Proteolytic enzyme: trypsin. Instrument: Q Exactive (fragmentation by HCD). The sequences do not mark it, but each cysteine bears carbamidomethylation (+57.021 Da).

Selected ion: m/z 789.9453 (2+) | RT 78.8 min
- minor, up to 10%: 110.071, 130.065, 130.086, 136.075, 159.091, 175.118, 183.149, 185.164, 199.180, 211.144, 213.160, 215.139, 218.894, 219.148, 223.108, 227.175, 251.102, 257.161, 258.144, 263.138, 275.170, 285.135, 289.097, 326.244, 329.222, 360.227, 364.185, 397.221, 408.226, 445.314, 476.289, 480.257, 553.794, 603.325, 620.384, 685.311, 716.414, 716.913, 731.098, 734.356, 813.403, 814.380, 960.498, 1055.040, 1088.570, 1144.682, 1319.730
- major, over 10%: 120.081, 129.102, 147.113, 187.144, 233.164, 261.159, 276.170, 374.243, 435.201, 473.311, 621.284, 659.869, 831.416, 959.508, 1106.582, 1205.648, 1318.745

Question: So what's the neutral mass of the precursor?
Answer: It is 1577.876 Da, since (m/z − 1.00728) × 2 gives that value.

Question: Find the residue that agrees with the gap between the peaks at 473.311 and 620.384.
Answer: Observed 147.073, residue mass 147.068, matched to phenylalanine (F).

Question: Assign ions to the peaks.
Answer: y1+ = 147.113; y2+ = 275.170; y3+ = 435.201; y4+ = 621.284; y5+ = 734.356; y6+ = 831.416; y7+ = 959.508; y7++ = 480.257; y8+ = 1106.582; y8++ = 553.794; y9+ = 1205.648; y9++ = 603.325; y10+ = 1318.745; y10++ = 659.869; y11++ = 716.414; b2+ = 261.159; b3+ = 374.243; b4+ = 473.311; b5+ = 620.384; b9+ = 1144.682; y1-H2O+ = 129.102; y1-NH3+ = 130.086; y2-H2O+ = 257.161; y2-NH3+ = 258.144; y6-NH3+ = 814.380; a2+ = 233.164; a4+ = 445.314; internal-PI-CO = 183.149; internal-LV-CO = 185.164; internal-LL-CO = 199.180; internal-PI = 211.144; internal-LV = 213.160; internal-LL = 227.175; internal-FK = 276.170; internal-CQ = 289.097; internal-LLV = 326.244; internal-LVF = 360.227; internal-PIW = 397.221; internal-PIWCQ = 685.311; immonium F = 120.081; immonium W = 159.091; y11++ isotope = 716.913

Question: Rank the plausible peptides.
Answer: FLLVFKPIWCQK
Confidence: 99%

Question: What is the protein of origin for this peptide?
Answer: C5a anaphylatoxin chemotactic receptor 1 (C5ar1, P30993), residues 135 to 146.